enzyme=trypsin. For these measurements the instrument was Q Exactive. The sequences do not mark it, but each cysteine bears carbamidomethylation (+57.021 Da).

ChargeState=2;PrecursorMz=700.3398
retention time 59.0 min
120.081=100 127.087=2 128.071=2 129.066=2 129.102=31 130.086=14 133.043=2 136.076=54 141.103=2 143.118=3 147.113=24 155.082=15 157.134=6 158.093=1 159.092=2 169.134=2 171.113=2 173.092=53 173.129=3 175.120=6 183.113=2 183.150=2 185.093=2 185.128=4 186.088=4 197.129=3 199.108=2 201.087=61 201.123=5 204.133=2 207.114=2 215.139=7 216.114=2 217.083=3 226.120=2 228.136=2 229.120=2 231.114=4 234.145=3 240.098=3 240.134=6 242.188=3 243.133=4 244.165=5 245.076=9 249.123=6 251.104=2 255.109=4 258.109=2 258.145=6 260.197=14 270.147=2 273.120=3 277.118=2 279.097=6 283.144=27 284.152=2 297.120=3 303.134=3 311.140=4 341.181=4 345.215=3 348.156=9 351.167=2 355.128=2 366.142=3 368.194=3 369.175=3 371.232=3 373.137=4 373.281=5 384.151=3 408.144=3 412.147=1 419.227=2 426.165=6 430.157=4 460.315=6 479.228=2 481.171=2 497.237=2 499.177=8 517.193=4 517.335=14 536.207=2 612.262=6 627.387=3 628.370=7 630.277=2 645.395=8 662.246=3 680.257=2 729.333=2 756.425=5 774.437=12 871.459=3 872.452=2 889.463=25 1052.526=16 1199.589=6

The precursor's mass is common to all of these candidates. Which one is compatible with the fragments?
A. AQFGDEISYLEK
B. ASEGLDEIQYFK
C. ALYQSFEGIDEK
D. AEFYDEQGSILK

Option: D; peptide: AEFYDEQGSILK. Match counts for b and y ions: 1 for A, 1 for B, 2 for C and 12 for D.

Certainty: 0.99
What each peak is:
- immonium F, 120.08
- y1-H2O, 129.10
- y1-NH3, 130.09
- immonium Y, 136.08
- y1, 147.11
- QG-CO internal, 158.09
- a2, 173.09
- SI-CO internal, 173.13
- SI-H2O internal, 183.11
- QG internal, 186.09
- b2, 201.09
- SI internal, 201.12
- DE-CO internal, 217.08
- EQ-H2O internal, 240.10
- GSI-H2O internal, 240.13
- y2-H2O, 242.19
- DE internal, 245.08
- EF-CO internal, 249.12
- YD-CO internal, 251.10
- QGS-H2O internal, 255.11
- EQ internal, 258.11
- GSI internal, 258.15
- y2, 260.20
- QGS internal, 273.12
- EF internal, 277.12
- YD internal, 279.10
- FY-CO internal, 283.14
- FY internal, 311.14
- b3, 348.16
- DEQ-H2O internal, 355.13
- DEQ internal, 373.14
- y3, 373.28
- FYD internal, 426.17
- DEQG internal, 430.16
- y4, 460.32
- y5, 517.34
- y6-H2O, 627.39
- y6-NH3, 628.37
- y6, 645.40
- y7-H2O, 756.43
- y7, 774.44
- y8-H2O, 871.46
- y8, 889.46
- y9, 1052.53
- y10, 1199.59